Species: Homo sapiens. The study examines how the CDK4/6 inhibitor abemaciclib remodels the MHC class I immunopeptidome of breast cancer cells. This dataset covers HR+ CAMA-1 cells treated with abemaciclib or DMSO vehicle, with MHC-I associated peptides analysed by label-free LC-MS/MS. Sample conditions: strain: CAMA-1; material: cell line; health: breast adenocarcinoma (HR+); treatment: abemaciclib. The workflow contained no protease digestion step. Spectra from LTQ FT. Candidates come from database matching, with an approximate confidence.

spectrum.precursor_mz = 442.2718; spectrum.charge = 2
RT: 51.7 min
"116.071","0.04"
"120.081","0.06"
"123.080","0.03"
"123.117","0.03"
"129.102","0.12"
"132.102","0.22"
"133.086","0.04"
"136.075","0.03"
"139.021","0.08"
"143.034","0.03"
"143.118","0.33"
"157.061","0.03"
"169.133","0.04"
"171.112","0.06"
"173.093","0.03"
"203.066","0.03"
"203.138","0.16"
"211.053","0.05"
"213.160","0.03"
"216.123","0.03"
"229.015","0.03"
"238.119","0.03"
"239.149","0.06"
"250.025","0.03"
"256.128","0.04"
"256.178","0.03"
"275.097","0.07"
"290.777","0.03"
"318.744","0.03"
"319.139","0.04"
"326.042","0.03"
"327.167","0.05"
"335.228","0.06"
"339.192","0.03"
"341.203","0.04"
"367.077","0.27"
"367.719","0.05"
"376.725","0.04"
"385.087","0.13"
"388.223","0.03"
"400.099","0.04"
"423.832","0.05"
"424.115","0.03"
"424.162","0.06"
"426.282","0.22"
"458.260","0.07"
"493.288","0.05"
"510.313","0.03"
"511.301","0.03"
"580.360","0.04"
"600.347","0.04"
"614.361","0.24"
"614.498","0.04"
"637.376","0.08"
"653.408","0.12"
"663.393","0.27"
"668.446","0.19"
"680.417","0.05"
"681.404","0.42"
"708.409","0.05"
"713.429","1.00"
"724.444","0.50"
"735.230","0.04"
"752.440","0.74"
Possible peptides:
1. GLVRPGTAL (prob. 0.99)
Modified residues: none
Precursor mass error: +0.4 ppm
Explained intensity: 68%
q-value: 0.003
Taxon: Homo sapiens
Residues whose order the peaks leave open: G1-L2, P5-G6
Fragment ions: {"132.102": "y1", "143.118": "a2", "171.112": "b2", "173.093": "int(TA)", "203.138": "y2", "213.160": "int(LV)", "238.119": "int(PGT-H2O)", "256.128": "int(PGT)", "256.178": "int(VR)", "327.167": "int(PGTA)", "341.203": "b7^2", "367.719": "b8-H2O^2", "376.725": "b8^2", "426.282": "b4", "458.260": "y5", "580.360": "b6", "614.361": "y6", "653.408": "a7", "663.393": "b7-H2O", "681.404": "b7", "713.429": "y7", "724.444": "a8", "752.440": "b8"}